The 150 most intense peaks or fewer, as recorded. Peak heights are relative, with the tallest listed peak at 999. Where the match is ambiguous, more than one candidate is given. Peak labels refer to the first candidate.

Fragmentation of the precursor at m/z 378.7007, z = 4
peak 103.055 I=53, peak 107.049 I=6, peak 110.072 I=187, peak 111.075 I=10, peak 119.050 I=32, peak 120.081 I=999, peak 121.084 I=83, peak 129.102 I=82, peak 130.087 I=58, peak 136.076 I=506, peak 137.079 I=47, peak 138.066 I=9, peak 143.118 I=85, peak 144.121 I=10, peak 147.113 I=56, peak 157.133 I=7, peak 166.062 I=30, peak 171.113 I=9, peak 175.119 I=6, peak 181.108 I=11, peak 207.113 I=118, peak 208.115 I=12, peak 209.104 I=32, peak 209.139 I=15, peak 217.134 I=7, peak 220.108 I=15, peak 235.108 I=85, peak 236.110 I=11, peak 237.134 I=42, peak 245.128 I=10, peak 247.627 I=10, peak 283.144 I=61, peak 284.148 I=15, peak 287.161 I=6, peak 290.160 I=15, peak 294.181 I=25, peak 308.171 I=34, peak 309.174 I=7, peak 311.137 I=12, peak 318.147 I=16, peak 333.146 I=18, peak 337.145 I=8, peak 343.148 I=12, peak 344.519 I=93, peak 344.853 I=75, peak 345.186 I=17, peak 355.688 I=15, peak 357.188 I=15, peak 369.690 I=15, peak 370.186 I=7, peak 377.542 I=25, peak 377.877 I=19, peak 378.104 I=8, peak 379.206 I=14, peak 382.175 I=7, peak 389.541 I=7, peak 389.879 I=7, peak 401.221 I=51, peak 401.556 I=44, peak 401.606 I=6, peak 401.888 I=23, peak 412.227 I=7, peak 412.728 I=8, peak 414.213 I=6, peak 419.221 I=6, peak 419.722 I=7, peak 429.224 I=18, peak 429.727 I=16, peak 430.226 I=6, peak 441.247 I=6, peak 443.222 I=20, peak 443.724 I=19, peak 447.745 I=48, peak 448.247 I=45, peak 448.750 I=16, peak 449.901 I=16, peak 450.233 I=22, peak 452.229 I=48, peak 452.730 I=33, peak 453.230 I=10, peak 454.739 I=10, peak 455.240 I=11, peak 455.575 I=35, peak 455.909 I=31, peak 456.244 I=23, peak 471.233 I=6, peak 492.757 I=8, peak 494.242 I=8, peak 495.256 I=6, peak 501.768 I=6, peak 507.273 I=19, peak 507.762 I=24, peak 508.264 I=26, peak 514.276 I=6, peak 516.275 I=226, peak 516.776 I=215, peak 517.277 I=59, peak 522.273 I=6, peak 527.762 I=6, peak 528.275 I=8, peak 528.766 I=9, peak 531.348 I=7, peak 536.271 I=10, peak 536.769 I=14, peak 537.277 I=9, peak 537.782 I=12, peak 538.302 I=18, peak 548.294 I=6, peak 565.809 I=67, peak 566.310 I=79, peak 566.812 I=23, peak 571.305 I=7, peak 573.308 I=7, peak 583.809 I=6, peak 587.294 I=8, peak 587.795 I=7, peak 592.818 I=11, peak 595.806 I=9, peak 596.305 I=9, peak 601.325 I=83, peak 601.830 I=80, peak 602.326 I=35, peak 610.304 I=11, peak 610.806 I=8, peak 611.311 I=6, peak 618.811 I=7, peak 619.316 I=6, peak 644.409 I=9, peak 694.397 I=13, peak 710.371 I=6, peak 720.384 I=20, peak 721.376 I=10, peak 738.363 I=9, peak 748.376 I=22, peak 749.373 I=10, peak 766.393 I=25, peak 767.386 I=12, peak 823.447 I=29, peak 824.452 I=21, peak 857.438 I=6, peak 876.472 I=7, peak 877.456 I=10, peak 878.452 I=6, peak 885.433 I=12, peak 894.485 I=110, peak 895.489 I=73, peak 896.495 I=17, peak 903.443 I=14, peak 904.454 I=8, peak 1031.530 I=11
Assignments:
mz,ion
147.113,y1 +K
294.181,y2 +F
441.247,y3 +F
538.302,y4 +P
694.397,y5 +R
823.447,y6 +E
412.227,y6++
894.485,y7 +A
447.745,y7++
516.275,y8++ +H
344.519,y8+++
565.809,y9++ +V
601.325,y10++ +A
401.221,y10+++
455.575,y11+++ +Y
311.137,b2 +FY
382.175,b3 +A
536.271,b9++
129.102,y1-H2O
130.087,y1-NH3
876.472,y7-H2O
877.456,y7-NH3
507.273,y8-H2O++
507.762,y8-NH3++
592.818,y10-NH3++
527.762,b9-NH3++
283.144,a2
143.118,AV-CO internal
171.113,AV internal
181.108,HA-CO internal
207.113,YA-CO internal
209.104,HA internal
209.139,VH-CO internal
217.134,PF-CO internal
235.108,YA internal
237.134,VH internal
245.128,PF internal
308.171,AVH internal
357.188,AER internal
379.206,AVHA internal
471.233,YAVH internal
548.294,RPFF internal
110.072,imm. H
120.081,imm. F
136.076,imm. Y
111.075,imm. H 13C
121.084,imm. F 13C
137.079,imm. Y 13C
144.121,AV-CO internal 13C
208.115,YA-CO internal 13C
236.110,YA internal 13C
284.148,a2 13C
309.174,AVH internal 13C
344.853,y8+++ 13C
345.186,y8+++ 13C2
401.556,y10+++ 13C
401.888,y10+++ 13C2
412.728,y6++ 13C
448.247,y7++ 13C
448.750,y7++ 13C2
455.909,y11+++ 13C
456.244,y11+++ 13C2
508.264,y8-NH3++ 13C
516.776,y8++ 13C
517.277,y8++ 13C2
566.310,y9++ 13C
566.812,y9++ 13C2
601.830,y10++ 13C
602.326,y10++ 13C2
824.452,y6 13C
878.452,y7-NH3 13C
895.489,y7 13C
896.495,y7 13C2
Candidate: FYAVHAERPFFK (prob. 99%)
Formula: C75H102N18O16 | Calculated mass: 1510.7721 Da | Cleavages seen: 11 of 11 | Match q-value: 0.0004 | Order taken from the database: none

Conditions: The study's record names Homo sapiens and Burkholderia thailandensis. Sample details: extract: total lysate (input); fraction: gel band 10. Digested with trypsin. Spectrometer: Q Exactive.